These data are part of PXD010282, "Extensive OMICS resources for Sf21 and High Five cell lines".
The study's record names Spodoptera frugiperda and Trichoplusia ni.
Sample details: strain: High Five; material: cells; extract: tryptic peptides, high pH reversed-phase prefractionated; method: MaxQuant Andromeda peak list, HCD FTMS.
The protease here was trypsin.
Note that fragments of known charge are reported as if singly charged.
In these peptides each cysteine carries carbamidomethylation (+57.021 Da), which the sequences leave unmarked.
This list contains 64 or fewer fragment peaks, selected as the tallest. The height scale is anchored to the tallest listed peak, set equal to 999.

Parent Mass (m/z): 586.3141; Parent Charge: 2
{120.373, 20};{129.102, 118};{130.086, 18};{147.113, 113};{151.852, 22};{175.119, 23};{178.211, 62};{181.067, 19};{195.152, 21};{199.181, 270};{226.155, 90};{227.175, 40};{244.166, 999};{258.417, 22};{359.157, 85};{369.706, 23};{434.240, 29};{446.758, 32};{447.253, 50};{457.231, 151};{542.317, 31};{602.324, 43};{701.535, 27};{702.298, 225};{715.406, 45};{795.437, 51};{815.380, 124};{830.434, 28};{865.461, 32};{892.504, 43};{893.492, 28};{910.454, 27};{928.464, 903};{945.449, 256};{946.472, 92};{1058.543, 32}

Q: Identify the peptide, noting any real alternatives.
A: LLDDIKDDPK - 99%

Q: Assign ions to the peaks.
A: 129.102 (y(1)-H2O); 130.086 (y(1)-NH3); 147.113 (y(1)); 199.181 (a(2)); 226.155 (y(2)-H2O); 227.175 (b(2)); 244.166 (y(2)); 359.157 (internal KDD); 457.231 (b(4)); 602.324 (y(5)); 715.406 (y(6)); 795.437 (b(7)-H2O); 830.434 (y(7)); 910.454 (b(8)-H2O); 928.464 (b(8)); 945.449 (y(8)); 1058.543 (y(9))

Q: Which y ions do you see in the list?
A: y1, y2, y5, y6, y7, y8 and y9.

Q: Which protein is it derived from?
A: Nucleoporin NUP188 homolog (LOC113496510, A0A7E5VTB5, Trichoplusia ni), residues 1242 to 1251.